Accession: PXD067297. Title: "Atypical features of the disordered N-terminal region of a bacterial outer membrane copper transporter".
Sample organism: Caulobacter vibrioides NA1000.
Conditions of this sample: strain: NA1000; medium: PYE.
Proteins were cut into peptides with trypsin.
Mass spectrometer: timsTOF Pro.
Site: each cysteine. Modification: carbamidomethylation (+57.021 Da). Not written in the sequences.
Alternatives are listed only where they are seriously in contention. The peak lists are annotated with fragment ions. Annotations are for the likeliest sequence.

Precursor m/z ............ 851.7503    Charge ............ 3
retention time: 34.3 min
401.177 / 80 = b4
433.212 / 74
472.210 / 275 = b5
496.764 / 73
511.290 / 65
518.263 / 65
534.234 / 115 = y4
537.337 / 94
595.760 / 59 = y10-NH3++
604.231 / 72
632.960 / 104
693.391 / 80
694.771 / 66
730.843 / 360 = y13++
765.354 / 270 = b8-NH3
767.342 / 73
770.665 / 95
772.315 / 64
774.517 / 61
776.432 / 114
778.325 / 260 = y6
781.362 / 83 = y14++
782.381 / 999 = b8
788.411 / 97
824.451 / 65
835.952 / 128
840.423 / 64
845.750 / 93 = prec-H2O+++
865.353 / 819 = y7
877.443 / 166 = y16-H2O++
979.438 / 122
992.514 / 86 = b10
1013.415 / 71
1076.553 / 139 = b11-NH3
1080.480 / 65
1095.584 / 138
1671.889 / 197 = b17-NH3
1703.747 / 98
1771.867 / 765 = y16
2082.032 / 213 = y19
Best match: AQSNAPNVPLTPGVQTISPM[+15.9949]PM[+15.9949]DR
Confidence: 90%
Modifications: oxidation on M20 and oxidation on M22; Precursor mass error: -2.8 ppm; Bond coverage: 8 of 23; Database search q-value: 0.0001; From protein: Multicopper oxidase PcoA (CCNA_01015, A0A0H3C598); Location: 382-405; Neutral mass: 2552.229 Da